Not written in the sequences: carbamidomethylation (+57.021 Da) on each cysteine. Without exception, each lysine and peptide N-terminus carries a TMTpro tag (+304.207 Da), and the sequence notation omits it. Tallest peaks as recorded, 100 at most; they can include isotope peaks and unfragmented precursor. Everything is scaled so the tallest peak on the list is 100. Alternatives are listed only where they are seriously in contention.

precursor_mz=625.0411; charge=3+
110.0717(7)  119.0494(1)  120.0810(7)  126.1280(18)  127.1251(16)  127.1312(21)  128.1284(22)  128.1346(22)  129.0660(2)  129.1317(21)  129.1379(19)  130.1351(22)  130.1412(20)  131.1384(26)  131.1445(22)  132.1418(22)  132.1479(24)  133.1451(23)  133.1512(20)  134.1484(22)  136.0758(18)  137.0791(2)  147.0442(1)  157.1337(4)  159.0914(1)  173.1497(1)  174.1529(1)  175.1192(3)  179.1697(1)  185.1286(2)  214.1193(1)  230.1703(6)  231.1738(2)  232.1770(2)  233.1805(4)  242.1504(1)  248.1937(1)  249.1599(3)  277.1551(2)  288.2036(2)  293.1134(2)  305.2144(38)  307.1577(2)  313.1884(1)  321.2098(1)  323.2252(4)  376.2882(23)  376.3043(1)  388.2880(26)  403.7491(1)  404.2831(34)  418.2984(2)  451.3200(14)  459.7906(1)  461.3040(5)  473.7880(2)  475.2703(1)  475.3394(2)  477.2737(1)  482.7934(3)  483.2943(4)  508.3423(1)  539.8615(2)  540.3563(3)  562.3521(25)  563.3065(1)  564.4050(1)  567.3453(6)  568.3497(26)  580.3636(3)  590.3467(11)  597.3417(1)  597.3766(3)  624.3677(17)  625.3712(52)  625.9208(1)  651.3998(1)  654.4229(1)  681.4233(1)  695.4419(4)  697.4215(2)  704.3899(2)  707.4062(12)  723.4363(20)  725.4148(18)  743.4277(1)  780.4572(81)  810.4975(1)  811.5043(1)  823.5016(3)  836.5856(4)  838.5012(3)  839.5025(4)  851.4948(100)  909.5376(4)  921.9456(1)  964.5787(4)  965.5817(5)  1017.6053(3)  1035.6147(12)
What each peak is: 451.3200 (y_1) | 562.3521 (y_2) | 725.4148 (y_3) | 838.5012 (y_4) | 909.5376 (y_5) | 404.2831 (b_1) | 567.3453 (b_2) | 723.4363 (b_4) | 780.4572 (b_5) | 851.4948 (b_6) | 964.5787 (b_7) | 1035.6147 (b_8) | 707.4062 (y_3-H2O) | 1017.6053 (b_8-H2O) | 376.2882 (a_1) | 695.4419 (a_4) | 823.5016 (a_6) | 129.0660 (int(GA)) | 157.1337 (int(AL-CO)) | 185.1286 (int(AL)) | 214.1193 (int(GVG)) | 242.1504 (int(GAL)) | 249.1599 (int(LY-CO)) | 277.1551 (int(LY)) | 313.1884 (int(GALA)) | 136.0758 (Y immonium) | 305.2144 (cleaved tag) | 126.1280 (tag reporter) | 127.1251 (tag reporter) | 127.1312 (tag reporter) | 128.1284 (tag reporter) | 128.1346 (tag reporter) | 129.1317 (tag reporter) | 129.1379 (tag reporter) | 130.1351 (tag reporter) | 130.1412 (tag reporter) | 131.1384 (tag reporter) | 131.1445 (tag reporter) | 132.1418 (tag reporter) | 132.1479 (tag reporter) | 133.1451 (tag reporter) | 133.1512 (tag reporter) | 134.1484 (tag reporter) | 137.0791 (Y immonium M+1) | 839.5025 (y_4 M+1)
Call: VYGVGALALYE[Dehydrated]K
Confidence in the match: probable
Calculated mass: 1872.1006 Da; Error: +0.5 ppm; Share of listed intensity explained: 77%; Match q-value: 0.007; Taxon: Python bivittatus; Measured neutral mass: 1872.101 Da; Order not shown by the fragments: G3-V4

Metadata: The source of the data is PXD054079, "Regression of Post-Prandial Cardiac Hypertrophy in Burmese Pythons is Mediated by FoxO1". The biological material was derived from Python bivittatus. Conditions of this sample: material: heart ventricle tissue; mixed: pooled feeding timepoints (TMT multiplex). The peptides result from digestion with trypsin. Spectra from Q Exactive HF-X. Charge deconvolution was applied to those fragments whose charge was readable.